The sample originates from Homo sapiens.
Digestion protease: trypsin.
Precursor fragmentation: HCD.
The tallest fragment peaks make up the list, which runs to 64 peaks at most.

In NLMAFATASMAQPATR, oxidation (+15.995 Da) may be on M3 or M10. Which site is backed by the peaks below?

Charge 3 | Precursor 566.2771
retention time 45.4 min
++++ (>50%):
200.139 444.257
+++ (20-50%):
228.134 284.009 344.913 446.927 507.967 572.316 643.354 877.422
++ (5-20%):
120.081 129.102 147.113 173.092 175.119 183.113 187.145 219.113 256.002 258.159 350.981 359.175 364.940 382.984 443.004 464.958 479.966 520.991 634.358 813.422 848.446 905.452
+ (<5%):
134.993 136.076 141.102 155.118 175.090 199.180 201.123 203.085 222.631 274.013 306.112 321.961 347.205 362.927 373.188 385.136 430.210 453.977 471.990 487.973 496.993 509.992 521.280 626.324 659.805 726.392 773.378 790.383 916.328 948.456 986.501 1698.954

M10, not M3, is consistent with b(3) at 359.175, y(7) at 790.383 and y(8) at 877.422. The site turns out to be M10: NLMAFATASM[Oxidation]AQPATR.

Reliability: firm
Peak identities: y(1) (175.12), y(3) (347.21), y(4) (444.26), y(4)^2 (222.63), y(5) (572.32), y(6) (643.35), y(7) (790.38), y(8) (877.42), y(9) (948.46), b(2) (228.13), b(3) (359.18), b(4) (430.21), y(2)-H2O (258.16), y(6)-NH3 (626.32), y(7)-CH4SO (726.39), y(8)-CH4SO (813.42), a(2) (200.14), int AT (173.09), int MA-CO (175.09), int MA (203.09), int AF (219.11), int ASM[Oxidation] (306.11), immonium F (120.08)